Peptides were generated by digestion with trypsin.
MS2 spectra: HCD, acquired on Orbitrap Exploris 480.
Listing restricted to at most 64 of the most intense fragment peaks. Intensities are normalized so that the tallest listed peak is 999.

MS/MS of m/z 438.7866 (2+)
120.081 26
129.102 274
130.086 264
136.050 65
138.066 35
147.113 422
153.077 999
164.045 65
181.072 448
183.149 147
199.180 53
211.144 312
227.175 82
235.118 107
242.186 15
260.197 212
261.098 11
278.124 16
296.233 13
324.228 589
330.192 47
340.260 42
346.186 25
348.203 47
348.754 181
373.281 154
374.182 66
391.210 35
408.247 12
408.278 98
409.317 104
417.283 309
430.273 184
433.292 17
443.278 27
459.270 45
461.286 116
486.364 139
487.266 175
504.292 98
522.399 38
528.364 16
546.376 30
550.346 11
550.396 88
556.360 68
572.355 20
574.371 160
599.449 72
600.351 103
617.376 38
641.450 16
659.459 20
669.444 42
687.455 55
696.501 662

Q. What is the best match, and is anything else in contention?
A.
#1 (carb)-HPIIILK (prob. 90%)

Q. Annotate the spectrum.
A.
- y1-H2O, 129.102
- y1-NH3, 130.086
- y1, 147.113
- a1, 153.077
- b1, 181.072
- int PI-CO, 183.149
- int II-CO, 199.180
- int PI, 211.144
- int II, 227.175
- y2-H2O, 242.186
- y2, 260.197
- b2, 278.124
- int PII, 324.228
- int III, 340.260
- y6++, 348.754
- y3, 373.281
- b3, 391.210
- precursor-NH3++, 430.273
- y4, 486.364
- b4, 504.292
- int PIIIL, 550.396
- y5, 599.449
- b5, 617.376
- y6, 696.501